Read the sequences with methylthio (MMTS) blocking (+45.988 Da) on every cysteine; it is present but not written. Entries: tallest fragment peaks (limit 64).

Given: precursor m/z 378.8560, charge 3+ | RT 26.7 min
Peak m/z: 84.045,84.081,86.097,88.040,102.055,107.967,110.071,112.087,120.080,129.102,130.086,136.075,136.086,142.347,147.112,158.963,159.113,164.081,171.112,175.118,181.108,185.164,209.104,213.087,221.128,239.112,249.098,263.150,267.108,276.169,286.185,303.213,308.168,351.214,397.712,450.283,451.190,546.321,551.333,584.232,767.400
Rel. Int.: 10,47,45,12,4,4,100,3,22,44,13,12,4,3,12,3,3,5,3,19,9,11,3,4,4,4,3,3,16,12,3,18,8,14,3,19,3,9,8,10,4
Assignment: HETTDTFKR
Reliability: near certain, 99%
Alternative assignments: -
Modifications: none
Chemical formula: C48H75N15O17
Calculated monoisotopic mass: 1133.5465 Da
Error: -0.3 ppm
Matched intensity: 59%
Bonds covered: 6 of 8
Source protein: Telomere length regulation protein ELG1 (ELG1, Q12050)
Observed mass: 1133.546 Da
Residues whose order the peaks leave open: H1-E2, T4-D5
Matched peaks: [(84.045, "immonium E-H2O"), (84.081, "immonium K-NH3"), (88.040, "immonium D"), (102.055, "immonium E"), (110.071, "immonium H"), (112.087, "immonium R-NH3"), (120.080, "immonium F"), (175.118, "y1"), (239.112, "a2"), (249.098, "b2-H2O"), (267.108, "b2"), (276.169, "y4++"), (286.185, "y2-NH3"), (303.213, "y2"), (450.283, "y3"), (451.190, "b4-H2O"), (551.333, "y4"), (584.232, "b5"), (767.400, "y6")]

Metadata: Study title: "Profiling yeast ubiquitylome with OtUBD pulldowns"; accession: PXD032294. organism=Saccharomyces cerevisiae. Recorded for this sample: material: whole cell lysate, affinity pulldown eluate; medium: YPD; time: mid-exponential phase. Proteolysis was carried out with trypsin. Recorded on Q Exactive.